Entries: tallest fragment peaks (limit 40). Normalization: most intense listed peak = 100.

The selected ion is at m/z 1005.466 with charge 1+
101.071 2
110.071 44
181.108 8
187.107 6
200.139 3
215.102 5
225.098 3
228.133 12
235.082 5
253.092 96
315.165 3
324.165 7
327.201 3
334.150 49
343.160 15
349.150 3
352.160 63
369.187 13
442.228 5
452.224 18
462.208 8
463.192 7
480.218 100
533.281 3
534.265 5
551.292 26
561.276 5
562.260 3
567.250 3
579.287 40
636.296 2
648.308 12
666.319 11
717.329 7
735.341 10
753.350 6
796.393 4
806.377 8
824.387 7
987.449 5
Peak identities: 101.071 [Q immonium], 110.071 [H immonium], 187.107 [int. VS], 200.139 [int. VQ-CO], 215.102 [int. DV], 225.098 [a2+], 228.133 [int. VQ], 253.092 [b2+], 315.165 [int. QVS], 324.165 [a3+], 327.201 [int. VQV], 343.160 [int. DVQ], 352.160 [b3+], 442.228 [int. DVQV], 452.224 [a4+], 462.208 [b4-H2O+], 463.192 [b4-NH3+], 480.218 [b4+], 551.292 [a5+], 561.276 [b5-H2O+], 562.260 [b5-NH3+], 579.287 [b5+], 636.296 [y6-H2O+], 648.308 [b6-H2O+], 666.319 [b6+], 735.341 [b7-H2O+], 753.350 [b7+], 796.393 [a8+], 806.377 [b8-H2O+], 824.387 [b8+], 987.449 [parent-H2O+]
Leading candidate: HDVQVSSAY
Confidence: 0.99
Modified residues: none; Chemical formula: C43H64N12O16; Intensity explained: 85%; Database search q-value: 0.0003; Protein match: Tumor protein D54 (TPD52L2, O43399); Location: 98-106; Precursor neutral mass: 1004.459 Da; Residues the ladder does not order: H1-D2

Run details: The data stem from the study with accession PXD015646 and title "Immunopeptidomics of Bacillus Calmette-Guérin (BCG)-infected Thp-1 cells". Conditions of this sample: organism: Homo sapiens infected with Mycobacterium bovis BCG; strain: THP-1; material: macrophage-like cells (PMA-differentiated); treatment: infection with BCG-GFP; extract: HLA class I-bound peptides (W6/32 immunoprecipitation); fraction: pooled odd HPLC fractions. Take into account that no protease digestion was applied to these peptides. MS used: Orbitrap Fusion Lumos.